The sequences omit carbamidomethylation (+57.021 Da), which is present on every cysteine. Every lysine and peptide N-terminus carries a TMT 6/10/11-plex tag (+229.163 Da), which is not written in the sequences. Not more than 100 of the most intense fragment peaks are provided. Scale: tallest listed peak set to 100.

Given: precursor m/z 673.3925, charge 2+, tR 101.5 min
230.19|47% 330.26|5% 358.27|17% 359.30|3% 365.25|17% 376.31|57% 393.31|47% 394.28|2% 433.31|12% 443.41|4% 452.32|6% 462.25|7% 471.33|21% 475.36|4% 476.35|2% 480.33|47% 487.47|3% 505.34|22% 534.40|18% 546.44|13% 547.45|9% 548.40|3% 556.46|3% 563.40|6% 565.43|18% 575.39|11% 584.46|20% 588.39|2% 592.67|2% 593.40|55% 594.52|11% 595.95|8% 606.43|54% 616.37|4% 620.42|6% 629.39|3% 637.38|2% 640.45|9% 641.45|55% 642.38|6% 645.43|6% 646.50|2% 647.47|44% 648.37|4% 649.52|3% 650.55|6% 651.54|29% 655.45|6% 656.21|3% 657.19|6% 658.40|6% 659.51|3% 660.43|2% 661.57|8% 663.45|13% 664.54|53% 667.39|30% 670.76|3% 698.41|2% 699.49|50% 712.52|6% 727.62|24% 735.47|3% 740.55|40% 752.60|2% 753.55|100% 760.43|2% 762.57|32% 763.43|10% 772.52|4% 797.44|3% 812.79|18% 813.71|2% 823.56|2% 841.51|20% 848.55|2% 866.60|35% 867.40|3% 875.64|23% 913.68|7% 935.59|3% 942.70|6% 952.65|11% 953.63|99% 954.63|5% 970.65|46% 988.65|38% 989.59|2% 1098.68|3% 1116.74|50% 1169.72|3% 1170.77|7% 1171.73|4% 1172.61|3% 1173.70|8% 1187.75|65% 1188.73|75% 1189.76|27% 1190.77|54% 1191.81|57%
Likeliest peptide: YSIFTEK
How sure: 0.99
Other candidates: -
PTMs: only the fixed ones; Chemical formula: C58[13C]8H102N10[15N]2O17; Calculated monoisotopic mass: 1344.7695 Da; Cleavages seen: 6 of 6; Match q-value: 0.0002; Source protein: Cysteine protease ATG4B (ATG4B, Q9Y4P1); Organism: Homo sapiens; Order taken from the database: none
Fragment matches: 753.55 [y4+]; 953.63 [y6+]; 376.31 [y1+]; 593.40 [b3+]; 606.43 [y3+]; 664.54 [precursor-H2O++]; 480.33 [b2+]; 393.31 [b1+]; 970.65 [b6+]; 740.55 [b4+]; 866.60 [y5+]; 505.34 [y2+]; 841.51 [b5+]; 565.43 [a3+]; 365.25 [a1+]; 358.27 [y1-H2O+]; 575.39 [b3-H2O+]; 952.65 [b6-H2O+]; 594.52 [b3+ isotope]; 462.25 [b2-H2O+]; 452.32 [a2+]; 712.52 [a4+]; 954.63 [y6+ isotope]; 935.59 [y6-H2O+]; 735.47 [y4-H2O+]; 867.40 [y5+ isotope]; 487.47 [y2-H2O+]; 823.56 [b5-H2O+]; 588.39 [y3-H2O+]; 394.28 [b1+ isotope]; 848.55 [y5-H2O+]

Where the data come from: Species: Homo sapiens. Experimental condition: run type: fraction series; strain: Jurkat; material: cells; health: T-cell acute lymphoblastic leukemia cell line; time: 4 hours; tmt channels: vehicle (DMSO) x3, ALV1 1 µM, ALV2 1 µM; fraction: 16. For digestion, trypsin was used. For these measurements the instrument was Orbitrap Fusion Lumos and fragmentation was done by CID. Fragments were measured at unit resolution, so match them within 0.5 m/z.